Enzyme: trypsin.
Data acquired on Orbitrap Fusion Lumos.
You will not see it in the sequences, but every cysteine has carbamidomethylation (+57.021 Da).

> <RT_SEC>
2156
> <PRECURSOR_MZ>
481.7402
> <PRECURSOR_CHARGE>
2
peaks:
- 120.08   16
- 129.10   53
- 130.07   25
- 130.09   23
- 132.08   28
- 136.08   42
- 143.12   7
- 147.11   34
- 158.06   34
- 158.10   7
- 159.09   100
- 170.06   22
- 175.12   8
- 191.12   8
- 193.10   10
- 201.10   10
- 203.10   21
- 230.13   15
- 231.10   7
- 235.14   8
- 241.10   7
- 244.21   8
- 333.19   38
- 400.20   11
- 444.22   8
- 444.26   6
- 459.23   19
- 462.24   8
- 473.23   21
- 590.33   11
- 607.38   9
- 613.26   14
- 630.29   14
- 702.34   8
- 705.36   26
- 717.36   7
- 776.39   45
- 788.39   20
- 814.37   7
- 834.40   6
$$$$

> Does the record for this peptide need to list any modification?
None.

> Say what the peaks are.
129.10	y1-H2O+
130.09	y1-NH3+
147.11	y1+
159.09	immonium W
230.13	a2+
333.19	y2+
462.24	y3+
473.23	parent-NH3++
590.33	y4+
613.26	b5-NH3+
630.29	b5+
705.36	y5+
776.39	y6+

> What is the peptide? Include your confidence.
WADKEWK (very high)

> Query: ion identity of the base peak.
m/z 159.09, ion immonium W, the immonium ion of tryptophan.

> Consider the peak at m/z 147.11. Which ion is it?
That peak, m/z 147.11, is y1+: the last residue (K), charge 1+.

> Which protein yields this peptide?
40S ribosomal protein S23, putative (EHI_020310, C4M5B7), residues 20 to 26.

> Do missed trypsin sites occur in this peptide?
1: after K4.